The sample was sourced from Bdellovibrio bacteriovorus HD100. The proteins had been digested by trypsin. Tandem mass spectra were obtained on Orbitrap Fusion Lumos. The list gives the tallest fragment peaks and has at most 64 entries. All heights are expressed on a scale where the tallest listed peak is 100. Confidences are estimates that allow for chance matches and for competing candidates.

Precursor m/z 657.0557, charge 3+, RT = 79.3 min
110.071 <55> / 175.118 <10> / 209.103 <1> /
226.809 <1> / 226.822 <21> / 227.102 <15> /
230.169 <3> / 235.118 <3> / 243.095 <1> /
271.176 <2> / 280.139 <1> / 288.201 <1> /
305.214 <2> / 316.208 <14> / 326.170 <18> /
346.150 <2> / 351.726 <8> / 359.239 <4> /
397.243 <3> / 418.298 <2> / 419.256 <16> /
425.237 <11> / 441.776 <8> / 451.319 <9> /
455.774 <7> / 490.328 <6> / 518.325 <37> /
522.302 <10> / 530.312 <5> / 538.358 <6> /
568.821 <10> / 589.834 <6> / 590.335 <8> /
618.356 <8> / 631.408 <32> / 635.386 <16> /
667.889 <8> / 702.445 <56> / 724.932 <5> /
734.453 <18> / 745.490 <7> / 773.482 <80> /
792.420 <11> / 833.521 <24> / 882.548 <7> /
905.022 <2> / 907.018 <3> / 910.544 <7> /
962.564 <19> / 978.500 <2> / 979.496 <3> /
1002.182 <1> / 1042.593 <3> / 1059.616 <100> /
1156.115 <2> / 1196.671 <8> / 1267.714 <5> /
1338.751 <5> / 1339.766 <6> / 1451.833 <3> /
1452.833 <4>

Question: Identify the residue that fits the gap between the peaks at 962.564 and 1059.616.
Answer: gap=97.052; residue=proline (P); residue mass=97.053

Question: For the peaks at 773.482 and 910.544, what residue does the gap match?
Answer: The two peaks differ by 137.062; this matches histidine (H), residue mass 137.059.

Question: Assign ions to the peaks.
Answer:
* 175.118 = y1
* 288.201 = y2
* 359.239 = y3
* 522.302 = y4
* 635.386 = y5
* 734.453 = y6
* 833.521 = y7
* 962.564 = y8
* 1059.616 = y9
* 530.312 = y9 2+
* 1196.671 = y10
* 1267.714 = y11
* 1338.751 = y12
* 1451.833 = y13
* 419.256 = b1
* 518.325 = b2
* 631.408 = b3
* 702.445 = b4
* 773.482 = b5
* 910.544 = b6
* 455.774 = b6 2+
* 568.821 = b8 2+
* 618.356 = b9 2+
* 667.889 = b10 2+
* 271.176 = y2-NH3
* 1042.593 = y9-NH3
* 589.834 = y10-H2O 2+
* 490.328 = a2
* 745.490 = a5
* 882.548 = a6
* 209.103 = int AH
* 227.102 = int PE
* 235.118 = int HP
* 280.139 = int AAH
* 326.170 = int PEV
* 425.237 = int PEVV
* 110.071 = immonium H
* 305.214 = whole tag
* 590.335 = y10-H2O 2+ M+1
* 1452.833 = y13 M+1

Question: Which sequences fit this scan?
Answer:
  [TMTpro]-NVLAAHPEVVIYALR [99%]